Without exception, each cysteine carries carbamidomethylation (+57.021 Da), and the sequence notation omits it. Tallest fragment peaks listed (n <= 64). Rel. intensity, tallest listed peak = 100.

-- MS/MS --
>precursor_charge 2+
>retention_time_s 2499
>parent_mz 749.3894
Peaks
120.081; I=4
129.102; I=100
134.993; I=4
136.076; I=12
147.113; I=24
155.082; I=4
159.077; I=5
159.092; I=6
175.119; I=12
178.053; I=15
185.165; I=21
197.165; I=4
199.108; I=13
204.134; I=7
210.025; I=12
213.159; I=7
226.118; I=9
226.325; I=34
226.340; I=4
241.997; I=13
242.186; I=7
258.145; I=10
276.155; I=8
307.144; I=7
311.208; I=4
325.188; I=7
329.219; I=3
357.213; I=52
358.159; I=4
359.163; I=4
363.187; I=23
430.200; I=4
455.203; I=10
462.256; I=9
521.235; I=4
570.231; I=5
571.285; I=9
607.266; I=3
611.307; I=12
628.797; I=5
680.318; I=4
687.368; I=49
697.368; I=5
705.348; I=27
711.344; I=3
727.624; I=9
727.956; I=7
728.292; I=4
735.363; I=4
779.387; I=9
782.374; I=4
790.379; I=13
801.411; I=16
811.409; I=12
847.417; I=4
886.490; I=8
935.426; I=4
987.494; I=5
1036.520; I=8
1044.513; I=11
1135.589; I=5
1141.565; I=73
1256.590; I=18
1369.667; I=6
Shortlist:
1) KLDPGWNPQVSEK [near certain, 99%]
Mods: none; Calculated mass: 1496.7623 Da; Intensity explained: 62%; Cleavages seen: 11 of 12; Taxon: Rattus norvegicus; Measured neutral mass: 1496.764 Da; Residues whose order the peaks leave open: P8-Q9
Matched peaks:
- 129.102: y1-H2O
- 147.113: y1
- 155.082: int. PG
- 159.092: immonium W
- 226.118: int. PQ
- 242.186: b2
- 258.145: y2-H2O
- 276.155: y2
- 325.188: int. PQV
- 329.219: a3
- 357.213: b3
- 363.187: y3
- 455.203: int. PGWN
- 462.256: y4
- 571.285: y10^2
- 628.797: y11^2
- 680.318: int. PGWNPQ
- 687.368: y6
- 697.368: b6
- 801.411: y7
- 811.409: b7
- 987.494: y8
- 1036.520: b9
- 1044.513: y9
- 1135.589: b10
- 1141.565: y10
- 1256.590: y11
- 1369.667: y12

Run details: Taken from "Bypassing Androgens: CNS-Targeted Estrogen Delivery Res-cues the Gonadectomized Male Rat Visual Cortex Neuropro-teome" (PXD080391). Biological source: Rattus norvegicus. The digest was prepared with trypsin. The peptides were measured on Orbitrap Exploris 480.